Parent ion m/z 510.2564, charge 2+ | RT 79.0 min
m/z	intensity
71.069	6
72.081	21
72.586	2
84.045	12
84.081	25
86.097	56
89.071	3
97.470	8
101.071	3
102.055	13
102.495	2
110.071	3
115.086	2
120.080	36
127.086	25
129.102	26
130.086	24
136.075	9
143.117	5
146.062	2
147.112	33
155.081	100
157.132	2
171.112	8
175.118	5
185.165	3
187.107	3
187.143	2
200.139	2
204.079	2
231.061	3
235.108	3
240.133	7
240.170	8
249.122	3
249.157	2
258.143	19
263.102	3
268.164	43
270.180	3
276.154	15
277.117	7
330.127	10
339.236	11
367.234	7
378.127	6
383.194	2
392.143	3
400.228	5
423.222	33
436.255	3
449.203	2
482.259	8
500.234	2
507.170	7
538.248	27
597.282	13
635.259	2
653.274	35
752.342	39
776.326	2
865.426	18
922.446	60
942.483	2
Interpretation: PGLVDDFEK (confident)
Precursor error: +1.1 ppm
Cleavages seen: 8 of 8
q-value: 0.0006
Protein match: ATP synthase peripheral stalk subunit d, mitochondrial (Atp5pd, Q9DCX2)
Fragment matches:
72.08	imm. V
84.05	imm. E-H2O
84.08	imm. K-NH3
86.10	imm. L/I
102.06	imm. E
120.08	imm. F
127.09	a2
129.10	y1-H2O
130.09	y1-NH3
143.12	int. GL-CO
147.11	y1
155.08	b2
171.11	int. GL
231.06	int. DD
235.11	int. DF-CO
240.17	a3
249.12	int. FE-CO
258.14	y2-H2O
263.10	int. DF
268.16	b3
270.18	int. GLV
276.15	y2
277.12	int. FE
330.13	int. VDD
339.24	a4
367.23	b4
378.13	int. DDF
392.14	int. DFE
423.22	y3
482.26	b5
507.17	int. DDFE
538.25	y4
597.28	b6
635.26	y5-H2O
653.27	y5
752.34	y6
865.43	y7
922.45	y8

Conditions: Sample source (organism): Mus musculus. Sample details: genotype: wild type. Digestion of the proteins employed trypsin. MS instrument: Q Exactive Plus | fragmentation: HCD.